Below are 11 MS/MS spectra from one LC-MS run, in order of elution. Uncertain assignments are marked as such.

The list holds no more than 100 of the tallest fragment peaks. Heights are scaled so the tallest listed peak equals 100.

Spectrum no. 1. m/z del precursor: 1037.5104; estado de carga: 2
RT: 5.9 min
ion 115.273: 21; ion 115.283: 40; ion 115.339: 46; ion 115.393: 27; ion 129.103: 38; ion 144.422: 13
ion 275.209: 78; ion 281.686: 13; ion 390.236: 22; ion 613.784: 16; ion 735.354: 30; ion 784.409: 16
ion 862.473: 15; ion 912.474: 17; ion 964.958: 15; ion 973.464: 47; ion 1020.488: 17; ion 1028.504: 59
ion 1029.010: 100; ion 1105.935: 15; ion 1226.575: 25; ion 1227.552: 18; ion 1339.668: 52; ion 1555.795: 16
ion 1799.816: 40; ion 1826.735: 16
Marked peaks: y2 +KK 275.209 | y3 +D 390.236 | y6 +SEE 735.354 | b6 784.409 | b10 1226.575 | b11 +I 1339.668 | b15 1799.816 | y1-H2O 129.103 | precursor-H2O^2 1028.504 | precursor-NH3^2 1029.010
ID: LQERQEQGQEISEEDKK, 90%
Precursor mass error: +4.2 ppm
Precursor neutral mass: 2073.006 Da

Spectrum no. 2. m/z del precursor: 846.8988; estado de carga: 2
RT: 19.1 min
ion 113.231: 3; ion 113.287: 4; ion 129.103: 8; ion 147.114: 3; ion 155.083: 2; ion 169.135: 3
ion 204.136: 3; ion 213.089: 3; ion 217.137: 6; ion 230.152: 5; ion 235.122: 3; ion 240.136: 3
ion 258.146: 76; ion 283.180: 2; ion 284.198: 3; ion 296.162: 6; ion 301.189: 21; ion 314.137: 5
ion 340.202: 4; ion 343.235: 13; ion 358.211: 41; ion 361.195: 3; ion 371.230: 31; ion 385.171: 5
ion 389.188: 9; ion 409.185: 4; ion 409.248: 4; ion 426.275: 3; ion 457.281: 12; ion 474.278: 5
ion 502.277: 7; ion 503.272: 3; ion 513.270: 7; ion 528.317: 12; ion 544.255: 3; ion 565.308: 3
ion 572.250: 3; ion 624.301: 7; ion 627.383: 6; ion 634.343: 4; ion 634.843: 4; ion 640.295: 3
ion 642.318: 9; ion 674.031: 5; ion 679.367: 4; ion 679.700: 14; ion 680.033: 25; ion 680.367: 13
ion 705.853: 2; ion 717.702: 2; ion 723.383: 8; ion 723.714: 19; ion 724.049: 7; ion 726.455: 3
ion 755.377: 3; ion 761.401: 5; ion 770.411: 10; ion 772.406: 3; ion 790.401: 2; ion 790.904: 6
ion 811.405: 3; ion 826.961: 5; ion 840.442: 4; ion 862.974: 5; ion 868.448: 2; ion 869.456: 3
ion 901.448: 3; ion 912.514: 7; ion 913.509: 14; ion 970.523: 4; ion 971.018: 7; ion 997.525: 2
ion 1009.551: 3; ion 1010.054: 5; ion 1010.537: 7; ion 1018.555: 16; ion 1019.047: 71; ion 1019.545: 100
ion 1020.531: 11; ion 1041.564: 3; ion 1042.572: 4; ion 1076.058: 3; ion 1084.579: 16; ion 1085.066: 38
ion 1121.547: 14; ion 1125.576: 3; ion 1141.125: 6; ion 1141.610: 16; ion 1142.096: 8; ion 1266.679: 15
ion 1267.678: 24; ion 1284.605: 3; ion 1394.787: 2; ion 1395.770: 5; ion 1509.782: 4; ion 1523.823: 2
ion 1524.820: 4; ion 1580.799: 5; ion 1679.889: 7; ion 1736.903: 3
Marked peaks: y5 565.308 | y11 1121.547 | y12 +Y 1284.605 | b4 409.185 | b5 +Y 572.250 | a5 544.255
ID: SSPHYPAAAMDGYAVR, 60%
Precursor neutral mass: 1691.783 Da
Another precursor seems to contribute: SGIIMPDTAKEKPQEGEVVAVGPGK (3+, m/z 846.45): y1 147.114 | y2 204.136 | b3 258.146 | y3 301.189 | y4 358.211 | b4 371.230 | y5 457.281 | y6 528.317 | y7 627.383 | y8 726.455 | y10 912.514 | y11 1041.564 | y13 1266.679 | y15 1523.823

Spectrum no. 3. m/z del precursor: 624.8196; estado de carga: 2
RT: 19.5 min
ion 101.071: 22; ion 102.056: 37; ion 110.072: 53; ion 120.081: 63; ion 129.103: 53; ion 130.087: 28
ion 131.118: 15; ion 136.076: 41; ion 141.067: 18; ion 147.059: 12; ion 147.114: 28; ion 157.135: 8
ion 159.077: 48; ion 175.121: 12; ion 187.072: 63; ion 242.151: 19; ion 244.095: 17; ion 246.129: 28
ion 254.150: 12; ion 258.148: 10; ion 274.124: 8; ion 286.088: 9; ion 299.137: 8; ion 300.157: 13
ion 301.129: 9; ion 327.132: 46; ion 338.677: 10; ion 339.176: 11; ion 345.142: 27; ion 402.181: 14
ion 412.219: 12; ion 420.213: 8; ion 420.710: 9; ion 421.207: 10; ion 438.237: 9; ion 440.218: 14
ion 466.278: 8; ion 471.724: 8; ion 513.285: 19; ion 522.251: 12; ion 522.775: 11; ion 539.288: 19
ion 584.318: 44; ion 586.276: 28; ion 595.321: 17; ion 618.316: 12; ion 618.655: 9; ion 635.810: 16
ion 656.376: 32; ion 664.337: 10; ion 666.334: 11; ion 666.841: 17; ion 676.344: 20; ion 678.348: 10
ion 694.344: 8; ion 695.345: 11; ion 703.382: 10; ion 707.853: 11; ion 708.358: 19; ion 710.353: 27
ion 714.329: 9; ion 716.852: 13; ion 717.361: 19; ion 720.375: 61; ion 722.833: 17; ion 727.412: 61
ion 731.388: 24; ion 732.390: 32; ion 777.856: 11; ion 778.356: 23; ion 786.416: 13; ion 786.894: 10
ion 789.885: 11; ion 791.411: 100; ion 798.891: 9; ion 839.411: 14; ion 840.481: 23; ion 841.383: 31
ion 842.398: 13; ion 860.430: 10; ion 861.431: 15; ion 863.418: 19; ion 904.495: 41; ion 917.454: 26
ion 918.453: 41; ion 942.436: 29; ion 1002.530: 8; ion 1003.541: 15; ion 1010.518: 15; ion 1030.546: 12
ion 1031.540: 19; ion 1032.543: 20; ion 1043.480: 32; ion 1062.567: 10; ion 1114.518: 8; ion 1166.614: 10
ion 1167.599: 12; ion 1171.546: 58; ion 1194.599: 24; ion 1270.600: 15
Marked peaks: y1 +R 175.121 | y6 720.375 | y7 +A 791.411 | y8 +I 904.495 | y10 +GT 1062.567 | b2 +DA 187.072 | b3 +G 244.095 | b4 +T 345.142 | y6-CH4SO 656.376 | y7-CH4SO 727.412 | b4-H2O 327.132 | b5-H2O 440.218 | b11-CH4SO 1010.518 | a2 159.077 | IAG internal 242.151 | E immonium 102.056
ID: DAGTIAGM[Oxidation]EVLR, 99%
Precursor mass error: +5.3 ppm
Precursor neutral mass: 1247.625 Da
Another precursor seems to contribute: VRQEAFEGLYHTYQK (3+, m/z 623.65): y1 147.114 | y3 438.237 | b4 513.285 | y4 539.288 | b5 584.318 | y5 676.344 | b6 731.388 | y6 839.411 | b7 860.430 | b8 917.454

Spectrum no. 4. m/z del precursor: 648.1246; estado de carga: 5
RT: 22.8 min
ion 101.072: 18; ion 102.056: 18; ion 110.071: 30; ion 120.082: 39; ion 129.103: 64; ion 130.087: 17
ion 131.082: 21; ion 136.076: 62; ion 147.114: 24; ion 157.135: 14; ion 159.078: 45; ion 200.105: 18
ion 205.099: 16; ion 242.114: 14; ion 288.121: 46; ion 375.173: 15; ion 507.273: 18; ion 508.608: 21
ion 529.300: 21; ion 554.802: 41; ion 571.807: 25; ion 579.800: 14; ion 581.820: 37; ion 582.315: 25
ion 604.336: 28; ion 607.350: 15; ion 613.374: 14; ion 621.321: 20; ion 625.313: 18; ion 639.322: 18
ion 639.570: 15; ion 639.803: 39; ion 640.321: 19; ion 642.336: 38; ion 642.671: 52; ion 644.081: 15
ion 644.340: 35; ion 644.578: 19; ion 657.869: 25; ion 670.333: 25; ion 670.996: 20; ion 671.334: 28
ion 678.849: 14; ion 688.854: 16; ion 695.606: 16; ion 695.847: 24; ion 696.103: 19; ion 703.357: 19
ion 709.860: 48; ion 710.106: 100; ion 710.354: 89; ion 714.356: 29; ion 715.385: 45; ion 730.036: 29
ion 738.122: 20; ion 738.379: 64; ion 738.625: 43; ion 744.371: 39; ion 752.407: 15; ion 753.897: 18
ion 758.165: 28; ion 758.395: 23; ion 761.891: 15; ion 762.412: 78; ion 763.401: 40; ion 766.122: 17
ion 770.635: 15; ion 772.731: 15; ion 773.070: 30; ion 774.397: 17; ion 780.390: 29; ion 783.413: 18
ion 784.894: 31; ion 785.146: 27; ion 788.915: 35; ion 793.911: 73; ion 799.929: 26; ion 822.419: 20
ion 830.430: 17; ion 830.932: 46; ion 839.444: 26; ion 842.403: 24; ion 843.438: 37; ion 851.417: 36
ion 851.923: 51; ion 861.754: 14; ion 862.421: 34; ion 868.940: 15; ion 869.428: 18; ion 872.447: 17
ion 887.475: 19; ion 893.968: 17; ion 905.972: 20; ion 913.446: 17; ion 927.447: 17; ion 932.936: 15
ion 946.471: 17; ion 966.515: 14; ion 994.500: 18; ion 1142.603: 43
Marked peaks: y1 +K 147.114 | y10^2 581.820 | y11^2 +D 639.322 | y14^2 +SGT 761.891 | y16^2 +DV 868.940 | y17^3 +H 625.313 | y18^3 +H 670.996 | y21^3 +GRD 780.390 | y23^3 +ML 861.754 | b2 +TG 159.078 | b3 +E 288.121 | y1-H2O 129.103 | y1-NH3 130.087 | y5-NH3 529.300 | y13-NH3^2 709.860 | a2 131.082 | E immonium 102.056 | H immonium 110.071 | F immonium 120.082 | y18^3+i 671.334
ID: TGEIGPVMLGRDHHDVSGTDSPFRETANIK, 90%
Precursor mass error: +5.7 ppm
Precursor neutral mass: 3235.587 Da

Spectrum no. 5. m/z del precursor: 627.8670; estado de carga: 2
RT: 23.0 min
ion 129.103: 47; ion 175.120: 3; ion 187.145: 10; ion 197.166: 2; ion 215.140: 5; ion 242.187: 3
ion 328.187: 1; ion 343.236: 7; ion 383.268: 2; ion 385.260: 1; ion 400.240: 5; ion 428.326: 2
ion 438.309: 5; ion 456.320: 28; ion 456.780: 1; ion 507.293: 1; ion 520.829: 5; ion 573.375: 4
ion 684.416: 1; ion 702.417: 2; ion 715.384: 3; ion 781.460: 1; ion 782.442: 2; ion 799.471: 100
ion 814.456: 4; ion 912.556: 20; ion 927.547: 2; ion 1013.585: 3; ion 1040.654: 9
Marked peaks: y1 +R 175.120 | y7 715.384 | y8 +V 814.456 | y9 +L 927.547 | b3 +VDI 328.187
ID: VDILVNNAGIAR, 90%
Precursor mass error: +8.2 ppm
Precursor neutral mass: 1253.719 Da
Another precursor seems to contribute: TLKIPEATIIR (2+, m/z 627.90): b2 215.140 | b3 343.236 | b4 456.320 | y5 573.375 | y6 702.417 | y7 799.471 | y8 912.556 | y9 1040.654

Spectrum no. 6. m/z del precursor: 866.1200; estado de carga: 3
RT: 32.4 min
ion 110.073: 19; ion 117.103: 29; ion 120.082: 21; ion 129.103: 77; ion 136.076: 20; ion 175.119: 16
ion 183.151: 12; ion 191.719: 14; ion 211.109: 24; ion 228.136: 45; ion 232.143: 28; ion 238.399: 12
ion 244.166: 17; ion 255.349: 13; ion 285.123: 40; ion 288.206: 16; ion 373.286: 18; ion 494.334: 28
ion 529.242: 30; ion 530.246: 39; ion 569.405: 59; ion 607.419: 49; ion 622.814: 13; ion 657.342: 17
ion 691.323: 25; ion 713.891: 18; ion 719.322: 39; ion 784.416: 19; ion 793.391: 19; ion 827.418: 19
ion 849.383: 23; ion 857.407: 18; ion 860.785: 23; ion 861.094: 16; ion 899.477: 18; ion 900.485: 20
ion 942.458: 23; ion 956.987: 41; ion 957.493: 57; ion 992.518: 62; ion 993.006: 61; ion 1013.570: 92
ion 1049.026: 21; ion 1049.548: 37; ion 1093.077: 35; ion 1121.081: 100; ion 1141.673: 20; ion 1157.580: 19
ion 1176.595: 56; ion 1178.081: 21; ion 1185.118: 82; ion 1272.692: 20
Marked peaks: y1 +R 175.119 | y2 +G 232.143 | y11 1157.580 | y12^2 +R 657.342 | y13^2 +I 713.891 | y16^2 +ELE 899.477 | y17^2 +D 956.987 | y18^2 +A 992.518 | y19^2 +I 1049.026 | y21^2 +GS 1121.081 | y22^2 +Q 1185.118 | b2 +VQ 228.136 | y22-NH3^2 1176.595 | b2-NH3 211.109 | y17^2+i 957.493
ID: VQQGSIADELEIRPGDEILSVDGR, 90%
Precursor mass error: +9.3 ppm
Precursor neutral mass: 2595.338 Da

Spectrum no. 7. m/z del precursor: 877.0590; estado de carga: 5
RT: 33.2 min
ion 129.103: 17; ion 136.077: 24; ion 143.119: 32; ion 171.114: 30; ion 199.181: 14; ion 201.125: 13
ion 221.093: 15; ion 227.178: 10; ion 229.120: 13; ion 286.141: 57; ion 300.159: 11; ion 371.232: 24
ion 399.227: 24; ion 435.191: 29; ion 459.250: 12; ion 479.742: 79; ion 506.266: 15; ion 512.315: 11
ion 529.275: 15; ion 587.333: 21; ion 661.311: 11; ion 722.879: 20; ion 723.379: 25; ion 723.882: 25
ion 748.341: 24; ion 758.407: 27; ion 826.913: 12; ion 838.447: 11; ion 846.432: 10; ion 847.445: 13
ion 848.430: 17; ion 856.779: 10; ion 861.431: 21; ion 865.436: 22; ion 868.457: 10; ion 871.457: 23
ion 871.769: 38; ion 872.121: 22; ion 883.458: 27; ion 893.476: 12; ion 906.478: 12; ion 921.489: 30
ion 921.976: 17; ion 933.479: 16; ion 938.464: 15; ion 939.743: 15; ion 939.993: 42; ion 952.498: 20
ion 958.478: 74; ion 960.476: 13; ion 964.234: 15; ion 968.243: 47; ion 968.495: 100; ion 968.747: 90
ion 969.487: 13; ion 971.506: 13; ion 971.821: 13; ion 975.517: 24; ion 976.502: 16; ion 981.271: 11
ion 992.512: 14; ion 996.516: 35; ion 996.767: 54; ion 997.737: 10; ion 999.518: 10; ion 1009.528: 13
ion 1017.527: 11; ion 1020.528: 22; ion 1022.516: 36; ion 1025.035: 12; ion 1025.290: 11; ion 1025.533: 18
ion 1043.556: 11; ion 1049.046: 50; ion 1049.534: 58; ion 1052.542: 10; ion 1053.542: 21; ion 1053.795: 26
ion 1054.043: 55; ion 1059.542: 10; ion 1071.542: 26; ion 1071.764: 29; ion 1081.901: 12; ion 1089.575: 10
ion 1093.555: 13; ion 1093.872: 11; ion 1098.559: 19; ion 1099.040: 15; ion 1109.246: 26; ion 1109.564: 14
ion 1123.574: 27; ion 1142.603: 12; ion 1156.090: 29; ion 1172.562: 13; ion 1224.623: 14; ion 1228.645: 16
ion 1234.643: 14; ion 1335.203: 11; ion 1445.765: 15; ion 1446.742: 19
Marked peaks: y3 +HFR 459.250 | y5 +SD 661.311 | y6 +S 748.341 | y7 +L 861.431 | y8 +P 958.478 | y8^2 479.742 | y9^2 +V 529.275 | y10 +D 1172.562 | y18^2 1020.528 | y19^3 +K 723.379 | y33^3 1228.645 | b2 +VA 171.114 | b3 +D 286.141 | b4 +L 399.227 | b5 +I 512.315 | b9 883.458 | y26-H2O^2 1446.742 | b9-H2O 865.436 | b11-NH3 1123.574 | b16-H2O^2 848.430 | b21-H2O^2 1098.559 | b21-NH3^2 1099.040 | a2 143.119 | a4 371.232 | ADL internal 300.159
ID: VADLIDANAEKLAM[Oxidation]IETLDNGKPIRETTGIDVPLSSDHFR, 90%
Precursor mass error: +7.2 ppm
Precursor neutral mass: 4380.259 Da

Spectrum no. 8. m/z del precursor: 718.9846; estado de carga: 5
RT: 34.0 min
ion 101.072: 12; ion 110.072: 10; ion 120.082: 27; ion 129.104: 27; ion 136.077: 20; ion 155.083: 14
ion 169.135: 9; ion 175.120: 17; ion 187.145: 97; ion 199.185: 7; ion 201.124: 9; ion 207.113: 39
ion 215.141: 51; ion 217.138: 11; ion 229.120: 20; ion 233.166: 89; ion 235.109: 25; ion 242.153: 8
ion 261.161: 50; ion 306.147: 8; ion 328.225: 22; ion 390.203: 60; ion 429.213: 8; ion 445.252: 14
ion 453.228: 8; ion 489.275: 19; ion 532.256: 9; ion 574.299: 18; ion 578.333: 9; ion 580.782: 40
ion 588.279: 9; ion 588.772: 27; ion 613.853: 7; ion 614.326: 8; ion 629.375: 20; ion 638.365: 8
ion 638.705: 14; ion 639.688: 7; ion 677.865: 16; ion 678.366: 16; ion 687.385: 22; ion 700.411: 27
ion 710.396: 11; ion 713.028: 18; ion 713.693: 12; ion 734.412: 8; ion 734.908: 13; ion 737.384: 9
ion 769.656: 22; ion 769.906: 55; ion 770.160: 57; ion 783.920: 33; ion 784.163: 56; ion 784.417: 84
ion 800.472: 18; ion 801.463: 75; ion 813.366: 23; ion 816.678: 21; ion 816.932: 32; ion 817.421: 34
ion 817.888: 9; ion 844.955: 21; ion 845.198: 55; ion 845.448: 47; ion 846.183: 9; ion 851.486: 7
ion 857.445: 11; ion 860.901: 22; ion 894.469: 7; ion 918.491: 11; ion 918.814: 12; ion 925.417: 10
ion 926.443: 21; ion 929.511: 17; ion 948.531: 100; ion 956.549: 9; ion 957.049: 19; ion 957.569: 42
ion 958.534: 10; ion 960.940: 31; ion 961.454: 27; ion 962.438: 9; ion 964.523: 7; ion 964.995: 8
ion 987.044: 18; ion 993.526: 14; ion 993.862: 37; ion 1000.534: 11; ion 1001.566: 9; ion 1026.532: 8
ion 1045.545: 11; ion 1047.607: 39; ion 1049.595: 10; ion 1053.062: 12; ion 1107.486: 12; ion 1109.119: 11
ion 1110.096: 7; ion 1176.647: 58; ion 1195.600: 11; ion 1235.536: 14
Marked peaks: y1 +R 175.120 | y3 +MF 453.228 | y7 813.366 | y8 +I 926.443 | y9^2 +H 532.256 | y10^2 +P 580.782 | y14^2 857.445 | y25^3 918.491 | y28^3 +PGA 993.526 | b2 +TI 215.141 | b3 +L 328.225 | b7 710.396 | a2 187.145 | Q immonium 101.072 | H immonium 110.072 | F immonium 120.082 | y28^3+i 993.862
ID: TILMGPPGAGKGTQAAVLVDRFHIPHISTGDMFR, 90%
Precursor mass error: +6.0 ppm
Precursor neutral mass: 3589.887 Da
Another precursor seems to contribute: FIEVFTANQVLR (2+, m/z 718.91): b2 261.161 | b3 390.203 | b4 489.275 | y5 629.375 | y6 700.411 | y7 801.463 | y8 948.531 | y9 1047.607 | y10 1176.647

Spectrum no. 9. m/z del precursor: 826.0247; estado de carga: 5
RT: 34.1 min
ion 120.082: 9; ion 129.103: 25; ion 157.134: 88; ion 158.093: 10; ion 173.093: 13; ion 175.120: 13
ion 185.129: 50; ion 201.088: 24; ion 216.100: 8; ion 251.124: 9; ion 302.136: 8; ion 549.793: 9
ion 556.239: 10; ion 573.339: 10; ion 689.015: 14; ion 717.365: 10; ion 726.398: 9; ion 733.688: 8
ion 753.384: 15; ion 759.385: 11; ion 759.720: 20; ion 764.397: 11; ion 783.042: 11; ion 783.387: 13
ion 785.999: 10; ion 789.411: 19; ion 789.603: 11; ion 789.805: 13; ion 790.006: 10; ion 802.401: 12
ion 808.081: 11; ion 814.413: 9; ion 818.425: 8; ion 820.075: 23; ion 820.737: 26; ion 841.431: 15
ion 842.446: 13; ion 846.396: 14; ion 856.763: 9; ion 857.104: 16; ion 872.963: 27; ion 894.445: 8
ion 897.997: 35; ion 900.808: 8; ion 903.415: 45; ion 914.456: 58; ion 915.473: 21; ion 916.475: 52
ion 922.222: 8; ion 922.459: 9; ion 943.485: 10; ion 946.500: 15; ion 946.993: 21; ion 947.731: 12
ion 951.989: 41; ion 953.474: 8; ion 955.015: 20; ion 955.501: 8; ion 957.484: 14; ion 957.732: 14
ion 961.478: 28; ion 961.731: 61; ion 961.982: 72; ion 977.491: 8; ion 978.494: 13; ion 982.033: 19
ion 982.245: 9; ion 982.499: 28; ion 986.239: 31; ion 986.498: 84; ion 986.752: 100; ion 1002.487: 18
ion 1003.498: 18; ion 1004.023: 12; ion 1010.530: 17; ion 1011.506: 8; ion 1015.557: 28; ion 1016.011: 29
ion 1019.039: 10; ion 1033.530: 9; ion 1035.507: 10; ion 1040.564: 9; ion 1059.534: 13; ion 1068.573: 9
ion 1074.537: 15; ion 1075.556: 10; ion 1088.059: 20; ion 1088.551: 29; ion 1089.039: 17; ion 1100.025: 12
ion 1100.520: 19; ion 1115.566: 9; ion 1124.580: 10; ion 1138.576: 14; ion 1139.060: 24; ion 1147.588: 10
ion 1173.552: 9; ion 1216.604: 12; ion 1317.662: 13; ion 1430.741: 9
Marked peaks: y1 +R 175.120 | y5 573.339 | y8 +PED 914.456 | y14^2 841.431 | y16^2 +PL 946.500 | b2 +AI 185.129 | b15^2 783.387 | y1-NH3 158.093 | a2 157.134 | F immonium 120.082
ID: AIVGTNMFAHESGIHADGALKNPLTYEVFKPEDVGLER, 60%
Precursor neutral mass: 4125.087 Da
Another precursor seems to contribute: AETGSGAASGSGILTTLVGFENHSGR (3+, m/z 826.07): b2 201.088 | b3 302.136 | y7 846.396 | y8 903.415 | y9 1002.487 | y10 1115.566 | y12 1317.662 | y13 1430.741

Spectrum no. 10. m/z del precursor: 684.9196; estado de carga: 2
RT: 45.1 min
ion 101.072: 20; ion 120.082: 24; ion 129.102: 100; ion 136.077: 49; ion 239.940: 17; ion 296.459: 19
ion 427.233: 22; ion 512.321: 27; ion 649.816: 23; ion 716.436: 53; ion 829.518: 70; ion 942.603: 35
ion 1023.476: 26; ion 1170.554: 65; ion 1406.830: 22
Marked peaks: y8 716.436 | y9 +L 829.518 | y10 +I 942.603 | b5 427.233 | y1-H2O 129.102
ID: LGANAILGVSLAAAK, 60%
Precursor neutral mass: 1367.825 Da

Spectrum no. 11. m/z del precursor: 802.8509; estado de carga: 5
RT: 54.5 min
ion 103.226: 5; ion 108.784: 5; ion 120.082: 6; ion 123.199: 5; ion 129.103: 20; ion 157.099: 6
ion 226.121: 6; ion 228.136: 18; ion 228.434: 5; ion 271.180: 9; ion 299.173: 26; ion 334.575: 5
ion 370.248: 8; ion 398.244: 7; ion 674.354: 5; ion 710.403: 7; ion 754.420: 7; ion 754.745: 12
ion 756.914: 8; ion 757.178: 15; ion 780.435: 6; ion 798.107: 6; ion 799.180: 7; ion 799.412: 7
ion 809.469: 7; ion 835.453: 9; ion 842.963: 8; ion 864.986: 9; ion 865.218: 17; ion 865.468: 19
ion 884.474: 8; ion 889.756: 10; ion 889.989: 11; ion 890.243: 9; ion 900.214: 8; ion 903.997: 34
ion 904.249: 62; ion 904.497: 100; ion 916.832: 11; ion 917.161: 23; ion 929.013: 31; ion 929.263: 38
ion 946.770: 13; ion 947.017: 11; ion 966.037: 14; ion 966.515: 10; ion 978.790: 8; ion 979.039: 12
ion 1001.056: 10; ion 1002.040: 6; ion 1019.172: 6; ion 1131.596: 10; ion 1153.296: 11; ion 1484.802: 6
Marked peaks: y13^2 674.354 | y15^2 +LV 780.435 | y20^2 1001.056 | y21^3 +K 710.403 | y24^3 +ALL 809.469 | b2 +VG 157.099 | b3 +A 228.136 | b4 +A 299.173 | b5 +V 398.244 | y2-NH3 271.180 | y3-NH3 370.248 | a2 129.103
ID: VGAAVGVTDDTIERAEALLKAGVDVLVVDTAHGHSVGVLR, 60%
Precursor neutral mass: 4009.218 Da

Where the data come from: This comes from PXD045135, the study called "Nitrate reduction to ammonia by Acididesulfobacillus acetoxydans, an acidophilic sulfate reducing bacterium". The sample was obtained from Acididesulfobacillus acetoxydans. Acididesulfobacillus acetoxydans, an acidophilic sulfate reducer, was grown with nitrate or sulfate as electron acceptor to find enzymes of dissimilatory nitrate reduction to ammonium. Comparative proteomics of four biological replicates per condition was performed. Sample details: strain: DSM 29876; material: cells; medium: anoxic basal medium with glycerol and yeast extract; time: mid-exponential phase; treatment: nitrate as electron acceptor (20 mM nitrate). Peptides were generated by digestion with trypsin. The peptide ions were fragmented by HCD; the mass spectrometer was Orbitrap Exploris 480.